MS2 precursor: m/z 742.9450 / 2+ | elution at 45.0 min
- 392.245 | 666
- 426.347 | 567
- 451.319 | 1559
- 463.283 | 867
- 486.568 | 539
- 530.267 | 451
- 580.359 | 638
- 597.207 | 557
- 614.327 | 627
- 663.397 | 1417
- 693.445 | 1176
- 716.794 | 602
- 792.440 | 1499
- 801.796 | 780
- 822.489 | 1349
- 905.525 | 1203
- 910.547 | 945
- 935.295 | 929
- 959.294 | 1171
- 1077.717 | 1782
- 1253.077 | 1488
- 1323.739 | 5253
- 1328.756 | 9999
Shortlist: {"[TMTpro]-SATVELEK[TMTpro]": 0.99}
Modifications: a TMTpro tag on the N-terminus and a TMTpro tag on K8
Molecular formula: C53[13C]14H115N11[15N]4O21
Share of listed intensity explained: 29%
Species: Homo sapiens
Observed mass: 1483.875 Da
Order not shown by the fragments: T3-V4
Explained peaks:
- 392.245 | 666 = b1
- 426.347 | 567 = unknown
- 451.319 | 1559 = y1
- 463.283 | 867 = b2
- 486.568 | 539 = unknown
- 530.267 | 451 = unknown
- 580.359 | 638 = y2
- 597.207 | 557 = unknown
- 614.327 | 627 = unknown
- 663.397 | 1417 = b4
- 693.445 | 1176 = y3
- 716.794 | 602 = unknown
- 792.440 | 1499 = b5
- 801.796 | 780 = unknown
- 822.489 | 1349 = y4
- 905.525 | 1203 = b6
- 910.547 | 945 = unknown
- 935.295 | 929 = unknown
- 959.294 | 1171 = unknown
- 1077.717 | 1782 = unknown
- 1253.077 | 1488 = unknown
- 1323.739 | 5253 = unknown
- 1328.756 | 9999 = unknown

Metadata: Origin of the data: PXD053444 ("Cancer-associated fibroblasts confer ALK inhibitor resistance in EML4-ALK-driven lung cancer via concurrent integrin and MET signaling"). The origin of the sample is Homo sapiens. Recorded for this sample: run type: fraction series; extract: whole proteome (no phospho-enrichment); tmt channels: vehicle (DMSO) or ALK inhibitor (AL1), monoculture or coculture with fibroblasts, 4 replicates each; fraction: 12. enzyme=trypsin. What were the spectra measured on? Q Exactive.